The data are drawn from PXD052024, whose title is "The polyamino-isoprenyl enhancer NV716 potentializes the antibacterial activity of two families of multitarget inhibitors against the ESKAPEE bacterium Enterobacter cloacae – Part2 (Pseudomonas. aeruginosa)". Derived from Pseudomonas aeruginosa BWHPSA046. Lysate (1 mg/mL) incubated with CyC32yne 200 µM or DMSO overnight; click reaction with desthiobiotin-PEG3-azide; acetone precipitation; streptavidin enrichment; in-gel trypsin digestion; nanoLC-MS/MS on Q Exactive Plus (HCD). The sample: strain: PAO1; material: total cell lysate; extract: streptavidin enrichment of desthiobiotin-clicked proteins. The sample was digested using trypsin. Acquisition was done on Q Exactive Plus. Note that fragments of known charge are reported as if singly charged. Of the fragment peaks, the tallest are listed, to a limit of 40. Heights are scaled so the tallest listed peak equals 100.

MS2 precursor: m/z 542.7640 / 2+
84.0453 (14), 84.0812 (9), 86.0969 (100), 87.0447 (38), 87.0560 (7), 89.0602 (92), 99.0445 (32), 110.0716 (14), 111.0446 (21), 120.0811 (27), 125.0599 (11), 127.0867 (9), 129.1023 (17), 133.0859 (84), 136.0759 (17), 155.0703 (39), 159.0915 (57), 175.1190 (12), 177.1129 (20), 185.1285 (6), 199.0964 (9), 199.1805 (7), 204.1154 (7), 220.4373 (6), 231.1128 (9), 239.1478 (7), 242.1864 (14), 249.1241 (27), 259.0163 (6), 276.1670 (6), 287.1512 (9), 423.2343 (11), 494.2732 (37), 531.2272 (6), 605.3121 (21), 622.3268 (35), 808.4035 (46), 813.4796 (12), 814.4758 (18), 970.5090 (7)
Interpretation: EFWQAFTR
Confidence in the match: confident, 99%
Chemical formula: C52H69N13O13 | Theoretical neutral mass: 1083.5138 Da | Backbone bonds with an ion: 6 of 7 | From protein: ABC transporter permease subunit (DT376_07730, A0A367MD23) | Measured neutral mass: 1083.513 Da | Order taken from the database: E1-F2
Ions assigned: immonium E-H2O at 84.0453, immonium F at 120.0811, immonium W at 159.0915, y1 at 175.1190, a2 at 249.1241, y2 at 276.1670, y3 at 423.2343, y4 at 494.2732, y5-NH3 at 605.3121, y5 at 622.3268, y6 at 808.4035